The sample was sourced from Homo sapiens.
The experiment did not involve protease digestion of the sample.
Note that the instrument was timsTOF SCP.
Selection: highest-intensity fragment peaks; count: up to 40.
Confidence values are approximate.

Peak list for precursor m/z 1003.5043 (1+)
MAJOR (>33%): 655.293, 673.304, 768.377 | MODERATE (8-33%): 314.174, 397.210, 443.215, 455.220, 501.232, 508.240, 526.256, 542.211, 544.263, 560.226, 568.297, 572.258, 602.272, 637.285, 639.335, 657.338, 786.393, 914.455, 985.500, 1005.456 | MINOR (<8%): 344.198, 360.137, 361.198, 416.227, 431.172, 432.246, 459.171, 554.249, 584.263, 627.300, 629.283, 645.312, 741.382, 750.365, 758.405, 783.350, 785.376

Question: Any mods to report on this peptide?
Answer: No.

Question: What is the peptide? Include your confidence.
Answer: AEIEETLQA
Conf.: 0.90
Lower-ranked matches: AEIETELQA (0.10)

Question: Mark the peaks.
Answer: {"314.174": "b3", "360.137": "internal-EET", "432.246": "y4", "443.215": "b4", "544.263": "y5-17", "554.249": "b5-18", "572.258": "b5", "645.312": "a6", "655.293": "b6-18", "673.304": "b6", "758.405": "a7", "768.377": "b7-18", "786.393": "b7", "914.455": "b8", "985.500": "prec-18"}

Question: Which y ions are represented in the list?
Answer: y4.

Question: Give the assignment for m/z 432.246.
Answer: The ion observed at m/z 432.246 is y4. It represents the last 4 residues (TLQA), charge 1+.

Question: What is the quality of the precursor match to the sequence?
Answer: Since the calculated m/z is 1003.4942, the error works out to +10.0 ppm.